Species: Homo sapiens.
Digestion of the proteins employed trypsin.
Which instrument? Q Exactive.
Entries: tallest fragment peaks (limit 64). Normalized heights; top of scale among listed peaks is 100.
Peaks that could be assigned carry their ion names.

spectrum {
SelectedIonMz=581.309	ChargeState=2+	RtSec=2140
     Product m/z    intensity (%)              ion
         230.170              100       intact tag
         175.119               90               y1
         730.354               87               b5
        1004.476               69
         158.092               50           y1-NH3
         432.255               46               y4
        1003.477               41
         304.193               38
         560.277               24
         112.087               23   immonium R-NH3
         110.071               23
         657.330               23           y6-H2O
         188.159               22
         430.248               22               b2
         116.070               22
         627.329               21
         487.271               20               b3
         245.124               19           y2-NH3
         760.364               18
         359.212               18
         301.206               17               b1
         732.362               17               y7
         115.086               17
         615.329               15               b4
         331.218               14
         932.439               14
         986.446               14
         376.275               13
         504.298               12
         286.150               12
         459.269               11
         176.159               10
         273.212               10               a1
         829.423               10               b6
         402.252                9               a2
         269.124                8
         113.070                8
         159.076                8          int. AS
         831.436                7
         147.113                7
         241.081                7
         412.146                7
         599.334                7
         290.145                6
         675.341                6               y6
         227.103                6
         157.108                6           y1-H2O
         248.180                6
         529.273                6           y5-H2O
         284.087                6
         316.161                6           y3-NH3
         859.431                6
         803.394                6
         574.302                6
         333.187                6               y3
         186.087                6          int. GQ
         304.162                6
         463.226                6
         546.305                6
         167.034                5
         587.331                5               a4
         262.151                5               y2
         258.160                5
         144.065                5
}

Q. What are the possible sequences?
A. (tmt)-AEGQDVASR, confident, 99%

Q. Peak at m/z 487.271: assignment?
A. Ion b3 is the peak at m/z 487.271: the first 3 residues (AEG), charge 1+.

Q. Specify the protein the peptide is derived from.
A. F-box/WD repeat-containing protein 8 (FBXW8, Q8N3Y1), residues 74 to 82.

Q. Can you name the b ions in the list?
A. b1, b2, b3, b4, b5 and b6.